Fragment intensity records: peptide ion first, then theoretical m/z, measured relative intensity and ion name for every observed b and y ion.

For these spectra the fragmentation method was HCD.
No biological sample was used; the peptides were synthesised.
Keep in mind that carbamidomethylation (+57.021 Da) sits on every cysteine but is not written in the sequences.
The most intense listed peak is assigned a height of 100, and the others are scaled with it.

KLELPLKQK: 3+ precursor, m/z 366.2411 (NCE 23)
147.1128|7 y(1)
202.1368|2 y(3)(2+)
242.1863|4 b(2)
275.1714|9 y(2)
291.1865|2 b(5)(2+)
307.2052|34 y(5)(2+)
363.7473|22 y(6)(2+)
371.2289|17 b(3)
403.2664|32 y(3)
428.2686|16 y(7)(2+)
475.8053|4 b(8)(2+)
484.3130|37 b(4)
484.8106|100 y(8)(2+)
516.3504|22 y(4)
581.3657|7 b(5)
613.4032|55 y(5)
694.4498|5 b(6)
726.4872|15 y(6)
822.5447|4 b(7)
855.5298|3 y(7)

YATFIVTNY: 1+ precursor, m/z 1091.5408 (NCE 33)
182.0812|3 y(1)
235.1077|41 b(2)
296.1241|27 y(2)
336.1554|100 b(3)
397.1718|18 y(3)
483.2238|77 b(4)
496.2402|7 y(4)
596.3079|53 b(5)
609.3243|1 y(5)
695.3763|15 b(6)
796.4240|4 b(7)

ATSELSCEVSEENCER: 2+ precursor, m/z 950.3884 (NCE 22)
175.1190|8 y(1)
304.1616|9 y(2)
389.1667|17 b(4)
464.1922|12 y(3)
502.2508|25 b(5)
578.2351|27 y(4)
589.2828|13 b(6)
707.2777|22 y(5)
836.3203|24 y(6)
864.3460|12 y(14)(2+)
878.3560|15 b(8)
923.3524|100 y(7)
977.4244|33 b(9)
1022.4208|27 y(8)
1151.4634|21 y(9)
1311.4940|25 y(10)
1322.5416|17 b(12)
1398.5260|49 y(11)
1511.6101|12 y(12)

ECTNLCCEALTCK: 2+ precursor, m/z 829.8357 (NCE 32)
147.1128|21 y(1)
290.0805|42 b(2)
307.1435|63 y(2)
391.1282|9 b(3)
408.1911|85 y(3)
521.2752|34 y(4)
592.3123|34 y(5)
618.2552|12 b(5)
721.3549|28 y(6)
881.3856|47 y(7)
1041.4163|100 y(8)
1154.5002|33 y(9)
1268.5432|26 y(10)
1369.5908|22 y(11)

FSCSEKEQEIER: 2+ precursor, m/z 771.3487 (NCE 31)
175.1190|30 y(1)
235.1077|14 b(2)
304.1616|11 y(2)
395.1384|7 b(3)
417.2456|19 y(3)
466.2458|6 y(7)(2+)
482.1704|2 b(4)
530.7671|3 y(8)(2+)
546.2882|14 y(4)
574.2831|11 y(9)(2+)
611.2130|8 b(5)
654.2985|87 y(10)(2+)
674.3468|35 y(5)
697.8145|100 y(11)(2+)
803.3893|58 y(6)
868.3505|10 b(7)
931.4843|51 y(7)
996.4091|4 b(8)
1060.5270|26 y(8)
1125.4517|6 b(9)
1147.5590|46 y(9)
1238.5358|4 b(10)
1307.5896|17 y(10)
1367.5784|5 b(11)
1394.6216|6 y(11)

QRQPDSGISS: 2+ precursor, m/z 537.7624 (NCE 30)
106.0499|14 y(1)
193.0819|100 y(2)
285.1670|7 b(2)
306.1660|2 y(3)
356.6723|4 b(6)(2+)
363.1874|1 y(4)
385.1830|26 b(7)(2+)
413.2256|12 b(3)
441.7250|19 b(8)(2+)
485.2411|18 b(9)(2+)
625.3052|15 b(5)
662.2991|4 y(7)
712.3373|12 b(6)
769.3588|99 b(7)
882.4428|94 b(8)
969.4749|3 b(9)

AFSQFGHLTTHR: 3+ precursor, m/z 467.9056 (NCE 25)
175.1190|3 y(1)
207.1164|1 y(3)(2+)
219.1128|12 b(2)
312.1779|2 y(2)
382.7117|2 y(6)(2+)
411.2225|5 y(7)(2+)
413.2256|2 y(3)
484.7567|16 y(8)(2+)
514.2732|6 y(4)
548.7859|5 y(9)(2+)
592.3020|100 y(10)(2+)
627.3573|6 y(5)
665.8362|10 y(11)(2+)
764.4162|2 y(6)
821.4377|4 y(7)
968.5061|4 y(8)

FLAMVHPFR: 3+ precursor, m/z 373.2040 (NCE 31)
175.1190|20 y(1)
210.1237|4 y(3)(2+)
261.1598|6 b(2)
278.6532|34 y(4)(2+)
322.1874|6 y(2)
328.1874|7 y(5)(2+)
332.1969|2 b(3)
393.7076|8 y(6)(2+)
419.2401|100 y(3)
429.2262|14 y(7)(2+)
485.7682|2 y(8)(2+)
556.2991|51 y(4)
655.3674|25 y(5)
786.4080|12 y(6)
857.4451|5 y(7)

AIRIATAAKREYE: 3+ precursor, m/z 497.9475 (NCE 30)
148.0604|74 y(1)
185.1284|18 b(2)
311.1237|20 y(2)
313.7029|20 b(6)(2+)
341.2296|12 b(3)
362.6848|32 y(5)(2+)
398.2034|56 y(6)(2+)
433.7220|49 y(7)(2+)
454.3136|16 b(4)
484.2458|16 y(8)(2+)
525.3508|71 b(5)
526.8380|14 b(10)(2+)
576.3064|17 y(10)(2+)
591.3593|68 b(11)(2+)
596.2675|50 y(4)
626.3984|64 b(6)
654.3569|26 y(11)(2+)
672.8909|87 b(12)(2+)
697.4355|81 b(7)
710.8990|12 y(12)(2+)
724.3624|89 y(5)
768.4727|43 b(8)
795.3995|100 y(6)
866.4366|57 y(7)
967.4843|14 y(8)

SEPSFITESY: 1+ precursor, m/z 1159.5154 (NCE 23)
499.2035|4 y(4)
548.2351|13 b(5)
612.2875|12 y(5)
661.3192|57 b(6)
759.3560|8 y(6)
762.3668|32 b(7)
891.4094|51 b(8)
943.4407|100 y(8)
978.4415|38 b(9)

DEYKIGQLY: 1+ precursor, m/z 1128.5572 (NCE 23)
245.0768|4 b(2)
408.1401|11 b(3)
536.2351|20 b(4)
593.3293|10 y(5)
649.3192|71 b(5)
706.3406|18 b(6)
721.4243|17 y(6)
834.3992|47 b(7)
884.4876|30 y(7)
947.4833|100 b(8)
1013.5302|11 y(8)

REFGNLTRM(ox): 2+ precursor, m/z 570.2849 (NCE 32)
166.0532|30 y(1)
286.1510|18 b(2)
409.7114|6 b(7)(2+)
423.2020|6 y(3)
433.2194|9 b(3)
487.7620|100 b(8)(2+)
490.2408|9 b(4)
536.2861|6 y(4)
604.2838|61 b(5)
717.3679|58 b(6)
818.4155|55 b(7)
854.4189|12 y(7)
983.4615|15 y(8)

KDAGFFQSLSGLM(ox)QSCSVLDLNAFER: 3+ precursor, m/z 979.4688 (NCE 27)
175.1190|18 y(1)
304.1616|12 y(2)
315.1663|6 b(3)
451.2299|14 y(3)
519.2562|22 b(5)
522.2671|20 y(4)
626.3220|6 b(12)(2+)
636.3100|35 y(5)
662.3217|4 y(11)(2+)
666.3246|12 b(6)
699.8397|10 b(13)(2+)
749.3940|35 y(6)
763.8690|6 b(14)(2+)
794.3832|24 b(7)
807.3851|14 b(15)(2+)
843.3847|10 y(14)(2+)
864.4210|88 y(7)
881.4152|10 b(8)
930.9164|4 b(17)(2+)
977.5051|100 y(8)
994.4993|27 b(9)
1076.5735|33 y(9)
1081.5312|18 b(10)
1138.5527|12 b(11)
1163.6055|45 y(10)
1251.6368|27 b(12)
1323.6361|31 y(11)
1398.6722|10 b(13)
1410.6682|31 y(12)
1538.7268|14 y(13)